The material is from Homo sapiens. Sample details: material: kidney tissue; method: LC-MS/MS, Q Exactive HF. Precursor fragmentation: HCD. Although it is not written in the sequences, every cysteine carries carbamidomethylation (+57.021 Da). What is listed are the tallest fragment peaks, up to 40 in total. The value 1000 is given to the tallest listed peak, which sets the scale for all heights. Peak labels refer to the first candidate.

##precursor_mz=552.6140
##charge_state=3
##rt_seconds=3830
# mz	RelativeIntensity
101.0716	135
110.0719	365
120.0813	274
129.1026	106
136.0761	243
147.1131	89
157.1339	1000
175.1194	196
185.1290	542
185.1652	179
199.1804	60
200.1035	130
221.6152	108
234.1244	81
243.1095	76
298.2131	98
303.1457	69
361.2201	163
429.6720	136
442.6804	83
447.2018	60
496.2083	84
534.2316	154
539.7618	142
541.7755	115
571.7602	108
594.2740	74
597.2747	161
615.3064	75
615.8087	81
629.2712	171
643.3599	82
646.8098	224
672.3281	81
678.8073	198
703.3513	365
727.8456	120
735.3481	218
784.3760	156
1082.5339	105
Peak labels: y2 +HF at 303.15 | y4 +SG at 447.20 | y5 +S at 534.23 | y7 +HL at 784.38 | y10 +GLQ at 1082.53 | y10++ at 541.78 | y11++ +F at 615.31 | y12++ +N at 672.33 | b2 +IA at 185.13 | y13-NH3++ at 727.85 | a2 at 157.13 | internal-AQ at 200.10 | internal-QN at 243.11 | imm. Q at 101.07 | imm. H at 110.07 | imm. F at 120.08 | y11++ 13C at 615.81
Best hit: IAQNFGLQHLSSGHF
Confidence: very strong, 99%
Modifications: none
Calculated monoisotopic mass: 1654.8216 Da
Explained intensity: 51%
Neutral mass: 1654.820 Da
Order taken from the database: I1-A2, G6-Q8, H9-L10, S12-G13, H14-F15